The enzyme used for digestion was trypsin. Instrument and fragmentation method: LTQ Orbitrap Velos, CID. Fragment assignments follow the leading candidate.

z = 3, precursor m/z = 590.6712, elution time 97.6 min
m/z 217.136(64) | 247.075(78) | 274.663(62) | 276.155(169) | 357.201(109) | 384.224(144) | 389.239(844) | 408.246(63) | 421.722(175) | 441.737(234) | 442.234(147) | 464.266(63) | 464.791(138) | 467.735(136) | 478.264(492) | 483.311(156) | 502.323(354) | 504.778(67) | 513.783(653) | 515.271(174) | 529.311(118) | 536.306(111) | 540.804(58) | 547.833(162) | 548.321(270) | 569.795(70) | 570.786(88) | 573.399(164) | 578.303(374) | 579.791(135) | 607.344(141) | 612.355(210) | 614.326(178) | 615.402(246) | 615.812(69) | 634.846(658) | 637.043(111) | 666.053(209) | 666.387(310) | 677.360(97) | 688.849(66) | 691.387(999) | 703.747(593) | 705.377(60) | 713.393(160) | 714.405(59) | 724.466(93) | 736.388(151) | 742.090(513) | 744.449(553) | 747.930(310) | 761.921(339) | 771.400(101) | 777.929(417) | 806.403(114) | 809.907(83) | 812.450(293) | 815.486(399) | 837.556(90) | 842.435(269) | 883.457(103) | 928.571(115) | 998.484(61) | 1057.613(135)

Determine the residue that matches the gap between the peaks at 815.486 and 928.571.
Observed difference: 113.085. Matching residue: leucine or isoleucine (L/I). Residue mass: 113.084.

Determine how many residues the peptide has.
Number of residues: 17.

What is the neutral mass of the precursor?
1768.992 Da, where the mass equals 3 times (m/z − 1.00728).

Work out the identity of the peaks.
| m/z | ion |
|---|---|
| 276.16 | y2+ |
| 357.20 | b8++ |
| 389.24 | y3+ |
| 408.25 | y7++ |
| 421.72 | b9++ |
| 464.79 | y8++ |
| 478.26 | b10++ |
| 502.32 | y4+ |
| 504.78 | b11-H2O++ |
| 513.78 | b11++ |
| 529.31 | y9++ |
| 569.80 | b12-NH3++ |
| 578.30 | b12++ |
| 614.33 | b7+ |
| 615.40 | y5+ |
| 634.85 | b13++ |
| 691.39 | b14++ |
| 713.39 | b8+ |
| 744.45 | y6+ |
| 747.93 | b15++ |
| 812.45 | b16++ |
| 815.49 | y7+ |
| 842.44 | b9+ |
| 928.57 | y8+ |
| 1057.61 | y9+ |

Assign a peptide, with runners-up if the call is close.
KGAATNAVQ[+0.9840]IAEILLEK - 99%

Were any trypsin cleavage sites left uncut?
1; cleavage was missed after K1.